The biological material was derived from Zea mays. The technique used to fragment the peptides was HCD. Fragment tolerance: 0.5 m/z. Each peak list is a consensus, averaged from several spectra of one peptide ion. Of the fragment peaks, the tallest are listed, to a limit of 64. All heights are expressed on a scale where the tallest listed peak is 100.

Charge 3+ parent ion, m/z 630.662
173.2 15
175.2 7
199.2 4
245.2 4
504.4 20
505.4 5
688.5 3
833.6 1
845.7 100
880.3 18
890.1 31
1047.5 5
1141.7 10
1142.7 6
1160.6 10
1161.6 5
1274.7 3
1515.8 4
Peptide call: ISYNDRPNAELILESR
Reliability: 0.90
Other possibilities: none in contention
Modified residues: none; Calculated mass: 1888.9643 Da; Share of listed intensity explained: 79%; Residues whose order the peaks leave open: I1-S2, Y3-R6, P7-E10, L13-S15
Fragment assignments: y14(2+) (845.7); y4 (504.4); y15-18(2+) (880.3); a2 (173.2); y10 (1141.7); b10 (1160.6); y1 (175.2); y10 M+1 (1142.7); b10 M+1 (1161.6); y4 M+1 (505.4); y2-17 (245.2)